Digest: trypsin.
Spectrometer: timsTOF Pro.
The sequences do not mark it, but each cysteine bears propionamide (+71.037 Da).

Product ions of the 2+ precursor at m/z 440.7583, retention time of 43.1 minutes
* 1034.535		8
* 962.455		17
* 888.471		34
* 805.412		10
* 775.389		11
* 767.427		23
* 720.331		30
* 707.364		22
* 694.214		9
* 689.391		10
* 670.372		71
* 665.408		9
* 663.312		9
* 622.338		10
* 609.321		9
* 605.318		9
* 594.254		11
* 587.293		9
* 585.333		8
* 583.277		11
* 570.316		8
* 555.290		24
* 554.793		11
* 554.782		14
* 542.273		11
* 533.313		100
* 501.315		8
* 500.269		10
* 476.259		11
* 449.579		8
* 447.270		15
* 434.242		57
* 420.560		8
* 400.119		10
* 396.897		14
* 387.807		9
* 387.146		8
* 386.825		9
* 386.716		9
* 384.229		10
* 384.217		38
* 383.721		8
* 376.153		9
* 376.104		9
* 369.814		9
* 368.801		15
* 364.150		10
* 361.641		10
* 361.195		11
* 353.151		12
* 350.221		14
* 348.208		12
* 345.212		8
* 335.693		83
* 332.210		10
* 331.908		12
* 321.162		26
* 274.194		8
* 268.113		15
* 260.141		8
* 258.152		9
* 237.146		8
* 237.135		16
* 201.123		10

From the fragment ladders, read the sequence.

Neutral mass 879.502 Da (precursor m/z 440.7583, 2+).

y series, C-terminal end first, starting from the mass of water plus a proton (19.018):
y2 321.162: +302.144 = a gap that could be C(+71.04) + K
y3 434.242: +113.080 = L/I
y4 533.313: +99.071 = V
y5 670.372: +137.059 = H
y6 767.427: +97.055 = P
What remains between the final y ion and the whole peptide (MH+)? 113.08 = L/I

b ions: N-terminus first, starting mass one proton (1.007):
b? 348.208: +347.201 = an unresolved gap
b? 447.270: +99.062 = V
The gap from the last b ion to the whole peptide (MH+, less water) is 415.23, which corresponds to an unresolved gap

These singly charged ions give only part of the sequence: LPHVL<302.144>. Any L could be I.

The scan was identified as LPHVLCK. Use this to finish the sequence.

302.144: C[+71.0371]K, 302.141 by calculation
Total: 879.500 Da calculated, 879.502 Da from the precursor.

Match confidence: 98%
Annotated peaks:
int HV: 237.135
y2: 321.162
y5++: 335.693
b3: 348.208
int HVL: 350.221
y6++: 384.217
y3: 434.242
b4: 447.270
y4: 533.313
y5: 670.372
y6: 767.427